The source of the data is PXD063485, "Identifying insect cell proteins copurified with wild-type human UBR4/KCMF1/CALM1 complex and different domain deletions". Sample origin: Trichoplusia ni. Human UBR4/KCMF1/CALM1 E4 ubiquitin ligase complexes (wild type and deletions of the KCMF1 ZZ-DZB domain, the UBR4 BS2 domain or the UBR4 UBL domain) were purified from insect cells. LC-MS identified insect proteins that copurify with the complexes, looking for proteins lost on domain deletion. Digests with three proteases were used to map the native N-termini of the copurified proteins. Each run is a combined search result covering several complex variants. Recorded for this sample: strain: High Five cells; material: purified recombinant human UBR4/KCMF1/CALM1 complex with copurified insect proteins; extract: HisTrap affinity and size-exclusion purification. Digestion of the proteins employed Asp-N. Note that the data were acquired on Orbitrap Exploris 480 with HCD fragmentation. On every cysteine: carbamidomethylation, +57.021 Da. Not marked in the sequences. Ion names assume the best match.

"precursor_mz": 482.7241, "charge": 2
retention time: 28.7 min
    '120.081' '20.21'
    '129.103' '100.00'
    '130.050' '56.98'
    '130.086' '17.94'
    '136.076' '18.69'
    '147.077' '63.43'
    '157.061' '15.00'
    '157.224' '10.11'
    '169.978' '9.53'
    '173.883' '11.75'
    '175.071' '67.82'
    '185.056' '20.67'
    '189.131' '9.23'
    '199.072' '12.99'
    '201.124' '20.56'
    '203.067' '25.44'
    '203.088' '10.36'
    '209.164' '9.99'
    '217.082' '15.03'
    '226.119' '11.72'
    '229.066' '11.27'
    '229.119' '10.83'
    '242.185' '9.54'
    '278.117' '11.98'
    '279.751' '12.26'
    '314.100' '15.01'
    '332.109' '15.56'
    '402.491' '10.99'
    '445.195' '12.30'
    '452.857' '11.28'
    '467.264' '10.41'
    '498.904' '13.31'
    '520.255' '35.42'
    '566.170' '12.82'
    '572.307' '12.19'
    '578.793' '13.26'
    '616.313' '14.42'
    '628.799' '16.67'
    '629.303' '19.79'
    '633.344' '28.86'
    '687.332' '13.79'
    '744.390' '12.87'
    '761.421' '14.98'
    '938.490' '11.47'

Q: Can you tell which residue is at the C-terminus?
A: Q = glutamine.

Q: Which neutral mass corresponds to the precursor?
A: The value is 963.434 Da, the product of (m/z − 1.00728) and 2.

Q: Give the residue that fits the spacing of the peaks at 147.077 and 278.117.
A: Between the peaks lies a gap of 131.040, matching methionine (M), for which the residue mass is 131.040.

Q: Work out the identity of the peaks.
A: 147.077: y1 +Q; 278.117: y2 +M; 520.255: y4 +KN; 633.344: y5 +L; 203.067: b2 +DS; 332.109: b3 +E; 445.195: b4 +L; 687.332: b6 +KN; 130.050: y1-NH3; 616.313: y5-NH3; 185.056: b2-H2O; 314.100: b3-H2O; 175.071: a2; 199.072: internal-SE-H2O; 217.082: internal-SE; 242.185: internal-LK

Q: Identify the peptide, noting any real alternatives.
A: DSELKNMQ, probability 99%

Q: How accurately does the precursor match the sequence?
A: Theoretical m/z = 482.7238, thus error = +0.5 ppm.

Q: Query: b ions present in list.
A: b2, b3, b4 and b6.